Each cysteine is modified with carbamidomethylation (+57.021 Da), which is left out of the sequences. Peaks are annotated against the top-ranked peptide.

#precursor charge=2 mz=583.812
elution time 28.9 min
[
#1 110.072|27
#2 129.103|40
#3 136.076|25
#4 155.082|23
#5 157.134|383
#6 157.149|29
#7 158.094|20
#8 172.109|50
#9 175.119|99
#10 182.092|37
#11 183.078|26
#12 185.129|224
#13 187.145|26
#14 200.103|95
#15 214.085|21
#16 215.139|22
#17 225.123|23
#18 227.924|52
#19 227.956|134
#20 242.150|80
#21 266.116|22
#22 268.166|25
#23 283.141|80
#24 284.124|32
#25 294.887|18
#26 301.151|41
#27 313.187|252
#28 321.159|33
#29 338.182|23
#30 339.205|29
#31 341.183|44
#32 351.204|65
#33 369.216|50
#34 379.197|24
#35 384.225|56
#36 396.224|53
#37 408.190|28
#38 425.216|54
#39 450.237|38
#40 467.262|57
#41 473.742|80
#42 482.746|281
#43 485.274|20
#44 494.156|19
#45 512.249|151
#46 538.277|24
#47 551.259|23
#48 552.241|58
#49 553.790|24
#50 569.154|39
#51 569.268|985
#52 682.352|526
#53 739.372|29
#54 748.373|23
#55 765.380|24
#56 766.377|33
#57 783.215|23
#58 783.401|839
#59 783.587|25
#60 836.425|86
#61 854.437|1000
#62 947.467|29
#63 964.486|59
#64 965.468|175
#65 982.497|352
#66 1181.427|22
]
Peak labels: 175.119 -> y1+, 338.182 -> y2+, 425.216 -> y3+, 512.249 -> y4+, 569.268 -> y5+, 682.352 -> y6+, 783.401 -> y7+, 854.437 -> y8+, 982.497 -> y9+, 185.129 -> b2+, 313.187 -> b3+, 384.225 -> b4+, 485.274 -> b5+, 158.094 -> y1-NH3+, 321.159 -> y2-NH3+, 408.190 -> y3-NH3+, 551.259 -> y5-H2O+, 552.241 -> y5-NH3+, 766.377 -> y7-NH3+, 836.425 -> y8-H2O+, 964.486 -> y9-H2O+, 965.468 -> y9-NH3+, 482.746 -> y9-H2O++, 467.262 -> b5-H2O+, 157.134 -> a2+, 172.109 -> internal QA-CO, 187.145 -> internal TI-CO, 200.103 -> internal QA, 215.139 -> internal TI, 242.150 -> internal LQ, 283.141 -> internal QAT-H2O, 301.151 -> internal QAT, 136.076 -> Imm-Y
Leading candidate: ALQATIGSSYR 99%
Modified residues: none
Elemental formula: C50H83N15O17
Share of listed intensity explained: 84%
Bonds covered: 9 of 10
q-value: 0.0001
Neutral mass: 1165.609 Da

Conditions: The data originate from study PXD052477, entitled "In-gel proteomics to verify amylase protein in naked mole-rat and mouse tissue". Species in the dataset: Mus musculus and Heterocephalus glaber. The sample: extract: in-gel tryptic digest. Protease used: trypsin. Instrument: Orbitrap Exploris 480 (fragmentation by HCD).